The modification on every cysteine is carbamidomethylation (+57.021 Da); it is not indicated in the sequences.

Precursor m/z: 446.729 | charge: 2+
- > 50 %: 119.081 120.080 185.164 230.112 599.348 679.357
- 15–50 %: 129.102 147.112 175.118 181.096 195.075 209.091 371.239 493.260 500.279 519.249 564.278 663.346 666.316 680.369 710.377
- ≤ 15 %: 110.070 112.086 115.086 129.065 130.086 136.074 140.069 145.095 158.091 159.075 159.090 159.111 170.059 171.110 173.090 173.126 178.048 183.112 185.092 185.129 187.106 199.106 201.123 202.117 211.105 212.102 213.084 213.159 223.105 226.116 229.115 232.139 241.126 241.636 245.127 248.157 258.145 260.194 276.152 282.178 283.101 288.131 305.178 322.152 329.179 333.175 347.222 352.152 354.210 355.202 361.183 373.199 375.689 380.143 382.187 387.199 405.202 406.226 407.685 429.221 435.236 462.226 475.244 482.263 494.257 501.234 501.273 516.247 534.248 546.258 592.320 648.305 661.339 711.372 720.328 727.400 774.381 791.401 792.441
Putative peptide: TQVELM(ox)R (prob. 0.99)
Chemical formula: C36H65N11O13S | Intensity explained: 30% | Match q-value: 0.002 | Source protein: Protein regulator of cytokinesis 1 (PRC1, O43663) | Position in protein: 105-111 | Species: Homo sapiens | Measured neutral mass: 891.443 Da | Order taken from the database: none
Identified fragments: y1 at 175.118 | y2 at 322.152 | y3 at 435.236 | y4 at 564.278 | y5 at 663.346 | y6 at 791.401 | b2 at 230.112 | b3 at 329.179 | y1-NH3 at 158.091 | y3-CH4SO at 371.239 | y4-CH4SO at 500.279 | y5-CH4SO at 599.348 | y6-CH4SO at 727.400 | y6-NH3 at 774.381 | y6-H2O++ at 387.199 | b2-H2O at 212.102 | b2-NH3 at 213.084 | a2 at 202.117 | Imm-R-NH3 at 112.086
Apparently also in the isolation window: VISVSTGTK, 2+, precursor 446.26. Ions: y1 at 147.112 | b2 at 213.159 | y2 at 248.157 | y3 at 305.178 | y4 at 406.226 | y5 at 493.260 | y7 at 679.357 | y8 at 792.441

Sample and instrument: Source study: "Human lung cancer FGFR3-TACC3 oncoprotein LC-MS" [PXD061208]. Taxonomy: Homo sapiens. RIPA lysis, anti-FLAG M2 bead immunoprecipitation, FASP trypsin digestion; nanoLC (C18, 60 min gradient) on Orbitrap Exploris 480 with FAIMS (-40/-60 V), DDA HCD, label-free. Enzyme: trypsin. The peptide ions were fragmented by HCD; the mass spectrometer was Orbitrap Exploris 480.